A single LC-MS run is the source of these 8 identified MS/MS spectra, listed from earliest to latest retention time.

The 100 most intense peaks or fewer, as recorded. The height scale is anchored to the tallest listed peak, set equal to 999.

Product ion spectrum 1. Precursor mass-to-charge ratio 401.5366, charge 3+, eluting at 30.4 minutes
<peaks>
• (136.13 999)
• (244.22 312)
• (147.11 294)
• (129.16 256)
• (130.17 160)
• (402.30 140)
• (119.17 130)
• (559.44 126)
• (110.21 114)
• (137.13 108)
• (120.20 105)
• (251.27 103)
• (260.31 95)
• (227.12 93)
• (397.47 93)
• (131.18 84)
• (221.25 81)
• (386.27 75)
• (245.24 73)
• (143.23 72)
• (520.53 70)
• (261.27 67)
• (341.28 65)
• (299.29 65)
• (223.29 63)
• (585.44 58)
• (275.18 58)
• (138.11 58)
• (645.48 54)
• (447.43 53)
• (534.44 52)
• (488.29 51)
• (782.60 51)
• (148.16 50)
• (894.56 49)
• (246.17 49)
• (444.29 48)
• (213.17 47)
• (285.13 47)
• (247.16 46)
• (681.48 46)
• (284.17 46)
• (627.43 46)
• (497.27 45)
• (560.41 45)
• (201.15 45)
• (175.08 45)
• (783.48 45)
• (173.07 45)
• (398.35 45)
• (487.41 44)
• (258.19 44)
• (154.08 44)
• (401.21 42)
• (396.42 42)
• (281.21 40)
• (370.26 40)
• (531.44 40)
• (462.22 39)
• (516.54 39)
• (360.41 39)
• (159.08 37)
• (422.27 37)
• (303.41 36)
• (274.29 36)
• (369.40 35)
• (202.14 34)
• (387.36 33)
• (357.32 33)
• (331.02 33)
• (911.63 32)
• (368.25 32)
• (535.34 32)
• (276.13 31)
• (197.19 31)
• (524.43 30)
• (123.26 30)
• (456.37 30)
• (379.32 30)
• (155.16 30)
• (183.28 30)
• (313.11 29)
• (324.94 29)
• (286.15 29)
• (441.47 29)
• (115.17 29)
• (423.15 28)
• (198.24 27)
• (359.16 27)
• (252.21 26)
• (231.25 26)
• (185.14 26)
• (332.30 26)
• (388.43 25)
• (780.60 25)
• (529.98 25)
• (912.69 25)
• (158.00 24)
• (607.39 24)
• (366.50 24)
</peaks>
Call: YGAETFHHLK, very high, 99%
Precursor mass error: -0.0 ppm | Cleavages seen: 8 of 9 | Organism: Deinococcus radiodurans | Neutral mass: 1201.588 Da | Stretches of unproven order: Y1-G2
Peak labels:
m/z 110.21: H immonium
m/z 129.16: y1-H2O+
m/z 136.13: Y immonium
m/z 147.11: y1+
m/z 221.25: b2+
m/z 260.31: y2+
m/z 397.47: y3+
m/z 534.44: y4+
m/z 681.48: y5+
m/z 782.60: y6+
m/z 911.63: y7+

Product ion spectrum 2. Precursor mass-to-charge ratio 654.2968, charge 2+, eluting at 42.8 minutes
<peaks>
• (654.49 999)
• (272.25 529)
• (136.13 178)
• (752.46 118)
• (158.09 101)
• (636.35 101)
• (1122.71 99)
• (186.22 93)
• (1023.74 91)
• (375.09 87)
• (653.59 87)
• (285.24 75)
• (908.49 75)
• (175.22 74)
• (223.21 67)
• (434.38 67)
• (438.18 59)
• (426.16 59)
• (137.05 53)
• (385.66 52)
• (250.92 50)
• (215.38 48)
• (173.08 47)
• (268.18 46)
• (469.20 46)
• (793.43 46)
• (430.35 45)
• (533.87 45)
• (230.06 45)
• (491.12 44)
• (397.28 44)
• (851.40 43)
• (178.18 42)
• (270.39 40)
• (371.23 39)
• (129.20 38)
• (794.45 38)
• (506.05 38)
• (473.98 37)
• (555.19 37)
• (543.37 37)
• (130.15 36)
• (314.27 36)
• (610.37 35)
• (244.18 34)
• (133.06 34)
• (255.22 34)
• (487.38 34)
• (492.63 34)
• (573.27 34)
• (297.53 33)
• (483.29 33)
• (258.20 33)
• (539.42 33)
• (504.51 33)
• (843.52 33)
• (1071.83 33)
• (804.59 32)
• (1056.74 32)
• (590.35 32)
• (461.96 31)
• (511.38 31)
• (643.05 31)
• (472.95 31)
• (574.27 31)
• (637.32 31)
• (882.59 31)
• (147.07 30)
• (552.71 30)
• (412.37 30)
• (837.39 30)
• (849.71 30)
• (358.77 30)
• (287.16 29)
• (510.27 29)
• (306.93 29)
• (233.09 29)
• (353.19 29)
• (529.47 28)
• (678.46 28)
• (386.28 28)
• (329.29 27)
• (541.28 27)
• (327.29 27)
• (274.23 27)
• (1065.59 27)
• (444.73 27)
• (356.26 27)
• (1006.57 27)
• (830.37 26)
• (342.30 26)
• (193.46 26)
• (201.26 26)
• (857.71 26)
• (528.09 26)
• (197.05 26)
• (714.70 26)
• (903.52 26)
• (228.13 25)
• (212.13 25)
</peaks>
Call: NAVDGVYDSDPR, very high, 99%
Precursor mass error: +0.1 ppm | Cleavages seen: 7 of 11 | Organism: Deinococcus radiodurans | Neutral mass: 1306.579 Da | Stretches of unproven order: N1-A2, Y7-D10
Peak labels:
m/z 136.13: Y immonium
m/z 158.09: a2+ or y1-NH3+
m/z 175.22: y1+
m/z 186.22: b2+
m/z 255.22: y2-NH3+
m/z 268.18: b3-NH3+
m/z 272.25: y2+
m/z 285.24: b3+
m/z 539.42: b6-NH3+
m/z 752.46: y6+
m/z 851.40: y7+
m/z 903.52: b9-H2O+
m/z 908.49: y8+
m/z 1006.57: y9-NH3+
m/z 1122.71: y10+

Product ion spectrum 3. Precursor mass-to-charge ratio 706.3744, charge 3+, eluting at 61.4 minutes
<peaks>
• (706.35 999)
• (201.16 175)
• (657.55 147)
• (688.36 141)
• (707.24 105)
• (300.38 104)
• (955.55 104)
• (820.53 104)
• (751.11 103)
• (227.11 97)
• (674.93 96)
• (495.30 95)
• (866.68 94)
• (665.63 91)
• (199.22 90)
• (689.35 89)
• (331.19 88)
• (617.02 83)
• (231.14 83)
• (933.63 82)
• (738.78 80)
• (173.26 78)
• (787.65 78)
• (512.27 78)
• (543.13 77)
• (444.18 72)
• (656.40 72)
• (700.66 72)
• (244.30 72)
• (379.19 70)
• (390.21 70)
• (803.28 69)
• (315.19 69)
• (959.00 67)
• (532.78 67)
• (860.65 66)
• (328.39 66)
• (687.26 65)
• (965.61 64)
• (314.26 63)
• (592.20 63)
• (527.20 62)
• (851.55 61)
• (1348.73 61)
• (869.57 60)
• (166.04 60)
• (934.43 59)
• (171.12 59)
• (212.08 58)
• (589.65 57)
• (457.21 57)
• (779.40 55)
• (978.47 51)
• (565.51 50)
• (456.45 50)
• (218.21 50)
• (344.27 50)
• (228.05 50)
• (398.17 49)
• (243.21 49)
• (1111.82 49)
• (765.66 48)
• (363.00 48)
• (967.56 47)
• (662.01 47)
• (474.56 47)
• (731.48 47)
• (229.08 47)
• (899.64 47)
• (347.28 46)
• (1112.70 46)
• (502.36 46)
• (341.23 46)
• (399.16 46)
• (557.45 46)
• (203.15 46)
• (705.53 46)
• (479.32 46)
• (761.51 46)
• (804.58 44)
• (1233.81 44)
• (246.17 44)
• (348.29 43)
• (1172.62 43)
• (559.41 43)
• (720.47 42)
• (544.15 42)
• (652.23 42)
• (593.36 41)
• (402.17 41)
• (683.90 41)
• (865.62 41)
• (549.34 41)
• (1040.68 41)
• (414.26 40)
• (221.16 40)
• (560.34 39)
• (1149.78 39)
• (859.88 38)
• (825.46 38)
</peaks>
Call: SLVVM[Oxidation]ATGGTGGHIYPAVATAK, very high, 99%
Precursor mass error: +1.3 ppm | Cleavages seen: 9 of 21 | Organism: Deinococcus radiodurans | Neutral mass: 2116.101 Da | Stretches of unproven order: S1-L2, M5-A6, T7-I14, A17-V18, A19-T20, A21-K22
Peak labels:
m/z 173.26: a2+
m/z 201.16: b2+
m/z 218.21: y2+
m/z 300.38: b3+
m/z 390.21: y4+
m/z 657.55: y7+
m/z 751.11: y16++
m/z 779.40: b16++
m/z 820.53: y8+
m/z 859.88: y18++
m/z 933.63: y9+ or b10+
m/z 959.00: y20++

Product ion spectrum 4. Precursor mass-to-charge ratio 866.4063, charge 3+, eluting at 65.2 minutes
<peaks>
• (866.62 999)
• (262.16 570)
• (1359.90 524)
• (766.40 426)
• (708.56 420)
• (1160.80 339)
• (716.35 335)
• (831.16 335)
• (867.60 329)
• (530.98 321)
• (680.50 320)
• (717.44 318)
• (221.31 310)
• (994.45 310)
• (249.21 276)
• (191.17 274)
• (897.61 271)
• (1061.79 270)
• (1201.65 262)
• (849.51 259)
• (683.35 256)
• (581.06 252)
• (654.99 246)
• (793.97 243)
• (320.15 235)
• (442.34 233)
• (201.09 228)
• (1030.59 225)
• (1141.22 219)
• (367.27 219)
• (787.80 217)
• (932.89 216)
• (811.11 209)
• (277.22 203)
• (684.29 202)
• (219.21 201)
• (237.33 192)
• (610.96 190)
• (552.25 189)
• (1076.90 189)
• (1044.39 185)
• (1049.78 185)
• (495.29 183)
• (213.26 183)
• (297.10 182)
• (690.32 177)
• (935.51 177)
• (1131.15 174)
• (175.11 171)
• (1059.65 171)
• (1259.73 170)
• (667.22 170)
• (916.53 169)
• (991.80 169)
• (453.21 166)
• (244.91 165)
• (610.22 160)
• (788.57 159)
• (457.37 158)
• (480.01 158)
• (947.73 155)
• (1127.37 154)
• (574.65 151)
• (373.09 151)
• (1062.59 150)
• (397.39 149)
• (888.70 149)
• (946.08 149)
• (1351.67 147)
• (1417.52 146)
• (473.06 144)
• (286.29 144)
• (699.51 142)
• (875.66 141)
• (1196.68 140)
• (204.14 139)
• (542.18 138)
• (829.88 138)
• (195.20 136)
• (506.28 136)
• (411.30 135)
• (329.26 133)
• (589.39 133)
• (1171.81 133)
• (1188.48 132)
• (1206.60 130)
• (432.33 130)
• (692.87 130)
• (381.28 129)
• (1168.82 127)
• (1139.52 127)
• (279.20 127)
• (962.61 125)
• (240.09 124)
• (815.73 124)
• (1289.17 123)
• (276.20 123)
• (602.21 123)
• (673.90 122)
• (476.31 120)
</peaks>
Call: FATC[Carbamidomethyl]LDNDETAAQVETDKQEALK, very high, 99%
Precursor mass error: +0.3 ppm | Cleavages seen: 10 of 22 | Organism: Deinococcus radiodurans | Neutral mass: 2596.197 Da | Stretches of unproven order: F1-A2, L5-D6, T10-A11, A12-Q13, E15-K23
Peak labels:
m/z 191.17: a2+
m/z 219.21: b2+
m/z 320.15: b3+
m/z 680.50: y12++
m/z 699.51: y6-NH3+
m/z 708.56: b6+
m/z 716.35: y13++ or y6+
m/z 766.40: y14++
m/z 793.97: y21+++
m/z 831.16: y15++
m/z 888.70: y16++
m/z 1059.65: y19++
m/z 1061.79: y9+
m/z 1062.59: y9+ isotope
m/z 1160.80: y10+
m/z 1359.90: y12+

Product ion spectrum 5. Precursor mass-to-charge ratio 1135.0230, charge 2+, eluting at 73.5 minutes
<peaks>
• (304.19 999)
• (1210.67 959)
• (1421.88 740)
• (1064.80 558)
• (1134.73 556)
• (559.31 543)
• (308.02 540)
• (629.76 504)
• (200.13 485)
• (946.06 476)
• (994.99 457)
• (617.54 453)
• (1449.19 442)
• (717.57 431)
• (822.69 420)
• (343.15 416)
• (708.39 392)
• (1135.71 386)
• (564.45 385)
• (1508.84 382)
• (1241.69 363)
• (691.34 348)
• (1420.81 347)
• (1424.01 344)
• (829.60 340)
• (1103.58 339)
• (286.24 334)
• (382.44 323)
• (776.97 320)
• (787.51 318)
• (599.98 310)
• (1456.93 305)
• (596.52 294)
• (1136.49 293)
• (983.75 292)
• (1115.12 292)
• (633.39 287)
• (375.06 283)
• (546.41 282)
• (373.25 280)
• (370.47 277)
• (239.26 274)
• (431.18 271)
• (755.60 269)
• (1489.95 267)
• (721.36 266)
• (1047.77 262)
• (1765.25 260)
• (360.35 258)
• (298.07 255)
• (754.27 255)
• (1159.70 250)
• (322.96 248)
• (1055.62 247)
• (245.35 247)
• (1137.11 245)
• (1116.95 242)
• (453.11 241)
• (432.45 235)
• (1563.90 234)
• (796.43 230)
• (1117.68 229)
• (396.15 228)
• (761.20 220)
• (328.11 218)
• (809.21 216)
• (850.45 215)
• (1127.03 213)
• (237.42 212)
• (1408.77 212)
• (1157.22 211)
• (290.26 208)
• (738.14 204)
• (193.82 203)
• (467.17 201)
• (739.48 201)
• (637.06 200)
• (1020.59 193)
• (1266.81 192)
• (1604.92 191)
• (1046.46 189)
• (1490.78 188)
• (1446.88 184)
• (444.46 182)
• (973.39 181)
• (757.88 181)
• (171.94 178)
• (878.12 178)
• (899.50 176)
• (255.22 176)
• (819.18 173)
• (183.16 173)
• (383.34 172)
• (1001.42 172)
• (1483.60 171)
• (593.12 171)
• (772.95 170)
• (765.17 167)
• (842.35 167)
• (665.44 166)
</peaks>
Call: YTIAQANSPLNEDNTFADER, high, 90%
Precursor mass error: +0.9 ppm | Cleavages seen: 3 of 19 | Organism: Deinococcus radiodurans | Neutral mass: 2268.031 Da | Stretches of unproven order: Y1-S8, P9-L10, N11-D18, E19-R20
Peak labels:
m/z 304.19: y2+
m/z 360.35: b3-H2O+
m/z 431.18: b4-H2O+
m/z 559.31: b5-H2O+
m/z 721.36: y6-NH3+
m/z 1210.67: y10+
m/z 1420.81: y12+

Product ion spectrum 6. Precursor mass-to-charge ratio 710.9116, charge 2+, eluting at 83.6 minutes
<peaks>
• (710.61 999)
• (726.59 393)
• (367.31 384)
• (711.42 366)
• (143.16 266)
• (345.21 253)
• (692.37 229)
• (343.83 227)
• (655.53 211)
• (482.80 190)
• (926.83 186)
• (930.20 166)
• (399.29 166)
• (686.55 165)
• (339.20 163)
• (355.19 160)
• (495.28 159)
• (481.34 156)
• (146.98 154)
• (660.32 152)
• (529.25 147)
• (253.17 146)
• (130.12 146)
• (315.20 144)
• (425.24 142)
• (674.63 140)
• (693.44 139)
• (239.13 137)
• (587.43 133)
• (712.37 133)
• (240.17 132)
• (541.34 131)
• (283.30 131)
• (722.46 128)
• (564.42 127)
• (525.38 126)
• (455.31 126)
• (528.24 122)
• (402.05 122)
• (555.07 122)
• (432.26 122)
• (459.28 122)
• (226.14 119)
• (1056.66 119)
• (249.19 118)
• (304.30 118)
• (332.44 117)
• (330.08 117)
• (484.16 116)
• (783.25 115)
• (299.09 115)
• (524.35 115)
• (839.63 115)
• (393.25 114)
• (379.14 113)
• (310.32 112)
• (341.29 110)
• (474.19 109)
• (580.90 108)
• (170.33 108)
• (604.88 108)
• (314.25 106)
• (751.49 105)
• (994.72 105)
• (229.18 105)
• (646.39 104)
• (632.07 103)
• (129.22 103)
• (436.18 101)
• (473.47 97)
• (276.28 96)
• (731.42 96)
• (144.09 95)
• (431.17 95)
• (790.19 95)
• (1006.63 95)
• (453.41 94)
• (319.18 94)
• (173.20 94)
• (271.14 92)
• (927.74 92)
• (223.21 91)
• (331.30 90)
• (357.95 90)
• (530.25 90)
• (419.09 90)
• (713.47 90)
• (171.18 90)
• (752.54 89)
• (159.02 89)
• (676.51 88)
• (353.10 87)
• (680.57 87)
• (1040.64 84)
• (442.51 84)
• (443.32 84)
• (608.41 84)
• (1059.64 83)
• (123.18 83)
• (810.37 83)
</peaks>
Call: [Gln->pyro-Glu]-QGVVQSIAGPAVIAK, very high, 98%
Precursor mass error: +0.1 ppm | Cleavages seen: 6 of 14 | Organism: Deinococcus radiodurans | Neutral mass: 1419.809 Da | Stretches of unproven order: Q1-V4, G9-A14
Peak labels:
m/z 129.22: y1-H2O+
m/z 146.98: y1+
m/z 314.25: y3-NH3+
m/z 367.31: b4+
m/z 495.28: b5+
m/z 564.42: b6-H2O+
m/z 655.53: y7+
m/z 726.59: y8+
m/z 839.63: y9+
m/z 926.83: y10+
m/z 927.74: y10+ isotope

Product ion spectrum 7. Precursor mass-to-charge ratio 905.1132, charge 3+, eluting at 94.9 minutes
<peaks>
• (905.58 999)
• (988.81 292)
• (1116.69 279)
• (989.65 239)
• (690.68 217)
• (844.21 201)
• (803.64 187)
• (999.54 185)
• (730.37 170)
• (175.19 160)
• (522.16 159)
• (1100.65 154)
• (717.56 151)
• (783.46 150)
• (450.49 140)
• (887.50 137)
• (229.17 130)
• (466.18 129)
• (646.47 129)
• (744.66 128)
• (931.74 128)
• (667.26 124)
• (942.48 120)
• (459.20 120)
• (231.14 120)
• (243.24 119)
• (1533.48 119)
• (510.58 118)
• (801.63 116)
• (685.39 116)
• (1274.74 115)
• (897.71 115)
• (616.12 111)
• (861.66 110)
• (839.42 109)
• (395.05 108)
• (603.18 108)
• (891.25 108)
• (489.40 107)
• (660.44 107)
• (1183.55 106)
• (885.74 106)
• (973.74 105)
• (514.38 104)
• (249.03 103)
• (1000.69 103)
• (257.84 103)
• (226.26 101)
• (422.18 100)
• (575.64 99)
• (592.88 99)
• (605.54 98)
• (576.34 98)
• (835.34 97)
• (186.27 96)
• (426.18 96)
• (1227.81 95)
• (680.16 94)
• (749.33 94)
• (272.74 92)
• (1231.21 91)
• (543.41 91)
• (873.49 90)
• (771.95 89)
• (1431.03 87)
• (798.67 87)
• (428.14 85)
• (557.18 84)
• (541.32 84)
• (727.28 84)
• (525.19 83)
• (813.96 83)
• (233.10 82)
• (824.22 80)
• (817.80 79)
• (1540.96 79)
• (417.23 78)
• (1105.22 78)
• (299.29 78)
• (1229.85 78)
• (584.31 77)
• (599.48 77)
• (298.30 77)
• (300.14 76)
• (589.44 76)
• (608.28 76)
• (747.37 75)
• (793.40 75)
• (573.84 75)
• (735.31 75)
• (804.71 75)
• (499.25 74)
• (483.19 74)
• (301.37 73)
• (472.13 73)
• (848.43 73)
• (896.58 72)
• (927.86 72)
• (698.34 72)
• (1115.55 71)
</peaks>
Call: IEEVAAAGGEQGATEALQGQIDDLTAR, very high, 99%
Precursor mass error: -0.9 ppm | Cleavages seen: 12 of 26 | Organism: Deinococcus radiodurans | Neutral mass: 2712.318 Da | Stretches of unproven order: I1-E2, E3-G9, Q11-G12, A13-A16, D23-A26
Peak labels:
m/z 175.19: y1+
m/z 243.24: b2+
m/z 557.18: b12++
m/z 575.64: y5+
m/z 690.68: y6+
m/z 798.67: b9+
m/z 801.63: y15++
m/z 803.64: y7+
m/z 804.71: y7+ isotope
m/z 927.86: b10+
m/z 931.74: y8+
m/z 988.81: y9+
m/z 1116.69: y10+
m/z 1229.85: y11+

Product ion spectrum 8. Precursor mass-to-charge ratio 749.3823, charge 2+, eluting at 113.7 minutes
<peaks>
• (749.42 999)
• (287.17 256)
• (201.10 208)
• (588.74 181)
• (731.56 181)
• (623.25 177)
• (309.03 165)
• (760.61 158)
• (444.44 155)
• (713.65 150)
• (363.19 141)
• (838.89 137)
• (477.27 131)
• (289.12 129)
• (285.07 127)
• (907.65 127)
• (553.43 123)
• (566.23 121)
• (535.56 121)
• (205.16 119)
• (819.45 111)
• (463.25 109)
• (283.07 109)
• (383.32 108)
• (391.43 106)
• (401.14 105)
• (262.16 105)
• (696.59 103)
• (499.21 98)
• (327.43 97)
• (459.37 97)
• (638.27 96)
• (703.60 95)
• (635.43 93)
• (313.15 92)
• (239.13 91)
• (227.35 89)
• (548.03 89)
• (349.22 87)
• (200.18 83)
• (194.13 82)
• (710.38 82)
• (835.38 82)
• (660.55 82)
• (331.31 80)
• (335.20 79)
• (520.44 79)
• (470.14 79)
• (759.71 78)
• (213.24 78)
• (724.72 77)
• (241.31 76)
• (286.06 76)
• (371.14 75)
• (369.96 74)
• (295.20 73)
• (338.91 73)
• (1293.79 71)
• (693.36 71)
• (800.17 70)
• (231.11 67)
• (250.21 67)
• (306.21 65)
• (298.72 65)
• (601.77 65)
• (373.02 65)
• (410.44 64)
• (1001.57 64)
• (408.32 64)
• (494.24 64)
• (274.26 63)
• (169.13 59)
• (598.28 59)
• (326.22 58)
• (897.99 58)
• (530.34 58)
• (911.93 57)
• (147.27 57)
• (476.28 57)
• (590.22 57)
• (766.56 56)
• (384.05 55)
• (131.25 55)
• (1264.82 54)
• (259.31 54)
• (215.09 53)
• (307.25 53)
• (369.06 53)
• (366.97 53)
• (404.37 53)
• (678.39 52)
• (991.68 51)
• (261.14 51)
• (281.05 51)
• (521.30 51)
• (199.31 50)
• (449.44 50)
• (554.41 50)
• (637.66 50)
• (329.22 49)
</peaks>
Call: FGASDLFGLIGDSAK, high, 90%
Precursor mass error: -0.7 ppm | Cleavages seen: 8 of 14 | Organism: Deinococcus radiodurans | Neutral mass: 1496.750 Da | Stretches of unproven order: F1-G2, A3-S4, D5-L6, G11-A14
Peak labels:
m/z 147.27: y1+
m/z 200.18: y2-H2O+
m/z 205.16: b2+
m/z 363.19: b4+
m/z 477.27: y5+
m/z 590.22: y6+
m/z 703.60: y7+
m/z 760.61: y8+
m/z 907.65: y9+
m/z 1293.79: y13+

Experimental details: The peptides result from digestion with trypsin. Fragmented using HCD. Low-resolution MS/MS; allow 0.5 m/z on fragment masses.